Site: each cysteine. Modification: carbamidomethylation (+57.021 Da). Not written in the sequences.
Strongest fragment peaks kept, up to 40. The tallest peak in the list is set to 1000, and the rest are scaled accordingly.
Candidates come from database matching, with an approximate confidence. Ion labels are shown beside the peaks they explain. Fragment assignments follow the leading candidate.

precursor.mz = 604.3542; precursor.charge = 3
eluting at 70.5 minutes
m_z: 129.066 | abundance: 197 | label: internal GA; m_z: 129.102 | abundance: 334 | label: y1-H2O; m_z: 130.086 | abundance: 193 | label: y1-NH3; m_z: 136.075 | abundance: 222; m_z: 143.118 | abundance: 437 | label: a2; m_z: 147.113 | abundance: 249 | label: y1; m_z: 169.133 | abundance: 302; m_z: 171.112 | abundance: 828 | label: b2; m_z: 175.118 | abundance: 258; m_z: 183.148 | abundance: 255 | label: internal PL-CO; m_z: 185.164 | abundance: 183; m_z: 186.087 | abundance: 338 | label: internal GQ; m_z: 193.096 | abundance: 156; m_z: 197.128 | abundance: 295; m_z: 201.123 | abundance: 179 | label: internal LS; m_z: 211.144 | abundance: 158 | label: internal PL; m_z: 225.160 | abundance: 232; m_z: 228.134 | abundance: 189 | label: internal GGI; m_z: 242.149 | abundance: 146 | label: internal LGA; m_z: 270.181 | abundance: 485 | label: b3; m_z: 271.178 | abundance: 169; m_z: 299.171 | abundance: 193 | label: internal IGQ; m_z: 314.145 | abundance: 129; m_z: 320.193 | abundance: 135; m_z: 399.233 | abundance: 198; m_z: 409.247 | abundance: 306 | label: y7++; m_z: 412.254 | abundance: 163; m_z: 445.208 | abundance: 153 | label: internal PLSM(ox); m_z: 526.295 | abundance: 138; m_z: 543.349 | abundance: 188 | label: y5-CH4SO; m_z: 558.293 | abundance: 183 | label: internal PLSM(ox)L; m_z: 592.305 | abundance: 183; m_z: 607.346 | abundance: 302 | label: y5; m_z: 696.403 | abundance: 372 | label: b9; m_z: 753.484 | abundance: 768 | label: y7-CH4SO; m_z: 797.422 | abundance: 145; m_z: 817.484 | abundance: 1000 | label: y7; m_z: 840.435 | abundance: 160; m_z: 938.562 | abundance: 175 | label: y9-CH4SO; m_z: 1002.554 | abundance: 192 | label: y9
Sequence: VAVLGAAGGIGQPLSM(ox)LLK (0.90)
Mods: oxidation on M16
Molecular formula: C81H143N21O23S
Calculated monoisotopic mass: 1810.0386 Da
Precursor mass error: +1.2 ppm
Matched intensity: 72%
Bond coverage: 7 of 18
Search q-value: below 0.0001
Protein match: malate dehydrogenase (PTTT1_LOCUS33337, A0A8J9S8V5)
Organism: Phaeodactylum tricornutum
Observed mass: 1810.041 Da
Order not fixed by the main ion series: V1-A2, L4-G9, G11-Q12, P13-L14, S15-L18

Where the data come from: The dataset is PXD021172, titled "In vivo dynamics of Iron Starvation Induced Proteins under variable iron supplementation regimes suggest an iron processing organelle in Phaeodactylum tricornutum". The sample analysed here came from Phaeodactylum tricornutum. The sample: material: cells. Digestion enzyme: trypsin. Mass spectrometer used: Q Exactive Plus.